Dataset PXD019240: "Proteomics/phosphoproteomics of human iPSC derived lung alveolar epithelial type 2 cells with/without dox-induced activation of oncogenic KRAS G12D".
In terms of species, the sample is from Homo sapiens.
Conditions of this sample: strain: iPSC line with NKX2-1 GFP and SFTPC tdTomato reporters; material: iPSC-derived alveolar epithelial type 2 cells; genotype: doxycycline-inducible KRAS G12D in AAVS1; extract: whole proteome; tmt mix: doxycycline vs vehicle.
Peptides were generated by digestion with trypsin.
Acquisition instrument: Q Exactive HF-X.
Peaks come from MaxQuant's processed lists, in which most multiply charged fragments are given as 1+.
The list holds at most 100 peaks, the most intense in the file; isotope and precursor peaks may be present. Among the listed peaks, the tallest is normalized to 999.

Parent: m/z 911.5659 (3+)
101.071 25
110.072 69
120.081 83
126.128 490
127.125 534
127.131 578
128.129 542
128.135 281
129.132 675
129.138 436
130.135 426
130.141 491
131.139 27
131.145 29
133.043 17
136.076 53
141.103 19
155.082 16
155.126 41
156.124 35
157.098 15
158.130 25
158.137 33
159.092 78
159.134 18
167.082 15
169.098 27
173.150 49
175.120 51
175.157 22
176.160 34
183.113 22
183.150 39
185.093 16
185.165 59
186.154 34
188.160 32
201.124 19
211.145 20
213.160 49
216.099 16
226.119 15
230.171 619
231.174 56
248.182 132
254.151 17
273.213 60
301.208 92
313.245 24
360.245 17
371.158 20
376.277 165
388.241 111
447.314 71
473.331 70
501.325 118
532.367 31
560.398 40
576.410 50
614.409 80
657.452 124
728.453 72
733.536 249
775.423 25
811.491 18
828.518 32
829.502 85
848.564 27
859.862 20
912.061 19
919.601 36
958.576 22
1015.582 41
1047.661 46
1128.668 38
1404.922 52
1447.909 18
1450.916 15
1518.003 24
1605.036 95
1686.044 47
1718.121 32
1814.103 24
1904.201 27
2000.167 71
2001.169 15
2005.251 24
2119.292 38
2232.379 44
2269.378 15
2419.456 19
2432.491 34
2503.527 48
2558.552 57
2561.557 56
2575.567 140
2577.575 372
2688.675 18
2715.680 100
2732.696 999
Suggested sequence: [TMT6plex]-ASILNTWISLK[TMT6plex]QADK[TMT6plex]K[TMT6plex] (0.99)
Mods: a TMT 6/10/11-plex tag on the N-terminus, a TMT 6/10/11-plex tag on K11, a TMT 6/10/11-plex tag on K15 and a TMT 6/10/11-plex tag on K16
Theoretical neutral mass: 2731.6772 Da
Mass error: -0.5 ppm
Bond coverage: 15 of 15
Species: Homo sapiens
Matched peaks: 101.071 [imm(Q)], 126.128 [tag reporter], 127.125 [tag reporter], 127.131 [tag reporter], 128.129 [tag reporter], 128.135 [tag reporter], 129.132 [tag reporter], 129.138 [tag reporter], 130.135 [tag reporter], 130.141 [tag reporter], 131.139 [tag reporter], 131.145 [tag reporter], 159.092 [imm(W)], 230.171 [intact tag], 231.174 [intact tag 13C], 273.213 [a1], 301.208 [b1], 360.245 [a2], 376.277 [y1], 388.241 [b2], 473.331 [a3], 501.325 [b3], 614.409 [b4], 728.453 [b5], 733.536 [y2], 811.491 [b6-18], 829.502 [b6], 848.564 [y3], 919.601 [y4], 1015.582 [b7], 1047.661 [y5], 1128.668 [b8], 1404.922 [y6], 1518.003 [y7], 1605.036 [y8], 1686.044 [b11], 1718.121 [y9], 1814.103 [b12], 1904.201 [y10], 2000.167 [b14], 2001.169 [b14 13C], 2005.251 [y11], 2119.292 [y12], 2232.379 [y13], 2432.491 [y15], 2732.696 [p]